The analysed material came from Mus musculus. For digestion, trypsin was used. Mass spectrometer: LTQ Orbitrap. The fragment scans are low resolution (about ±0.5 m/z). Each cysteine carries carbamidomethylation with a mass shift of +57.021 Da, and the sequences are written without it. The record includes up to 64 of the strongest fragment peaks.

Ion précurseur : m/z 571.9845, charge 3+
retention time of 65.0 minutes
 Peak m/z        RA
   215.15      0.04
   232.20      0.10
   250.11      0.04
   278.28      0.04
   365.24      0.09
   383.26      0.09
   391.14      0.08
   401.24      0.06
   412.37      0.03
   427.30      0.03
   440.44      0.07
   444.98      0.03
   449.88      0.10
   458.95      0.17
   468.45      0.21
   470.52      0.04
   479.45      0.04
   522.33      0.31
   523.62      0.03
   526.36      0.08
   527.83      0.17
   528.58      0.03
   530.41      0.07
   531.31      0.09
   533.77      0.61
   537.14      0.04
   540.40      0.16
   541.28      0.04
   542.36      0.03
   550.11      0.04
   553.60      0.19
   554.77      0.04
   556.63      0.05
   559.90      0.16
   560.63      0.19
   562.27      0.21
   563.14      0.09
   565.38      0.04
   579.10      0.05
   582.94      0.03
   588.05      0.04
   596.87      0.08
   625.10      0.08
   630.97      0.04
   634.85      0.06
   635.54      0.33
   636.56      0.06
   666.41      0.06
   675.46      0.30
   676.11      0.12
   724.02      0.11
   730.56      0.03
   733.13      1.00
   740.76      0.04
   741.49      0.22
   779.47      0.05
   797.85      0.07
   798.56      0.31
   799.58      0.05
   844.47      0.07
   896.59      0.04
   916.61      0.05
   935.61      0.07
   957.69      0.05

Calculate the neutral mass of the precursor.
1712.932 Da, where the mass equals 3 times (m/z − 1.00728).

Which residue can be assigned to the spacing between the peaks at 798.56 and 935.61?
The gap comes to 137.05. The residue that fits is histidine (H), residue mass 137.06.

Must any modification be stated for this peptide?
Yes. Modification(s): a heavy SILAC label on K2 and a heavy SILAC label on R14.

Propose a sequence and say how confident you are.
DK[Label:13C(6)]DTLSIHYLMLPR[Label:13C(6)] (prob. 99%)

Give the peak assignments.
232.20 [b2-18]; 250.11 [b2]; 278.28 [y2]; 365.24 [b3]; 449.88 [b8-18(2+)]; 458.95 [b8(2+)]; 468.45 [y7(2+)]; 522.33 [y4]; 531.31 [b9-18(2+)]; 533.77 [y13(3+)]; 540.40 [b9(2+)]; 562.27 [b5-17]; 563.14 [b5-17+i]; 596.87 [b10(2+)]; 625.10 [y10(2+)]; 635.54 [y5]; 636.56 [y5+i]; 666.41 [b6]; 675.46 [y11(2+)]; 724.02 [y12-18(2+)]; 733.13 [y12(2+)]; 779.47 [b7]; 798.56 [y6]; 799.58 [y6+i]; 916.61 [b8]; 935.61 [y7]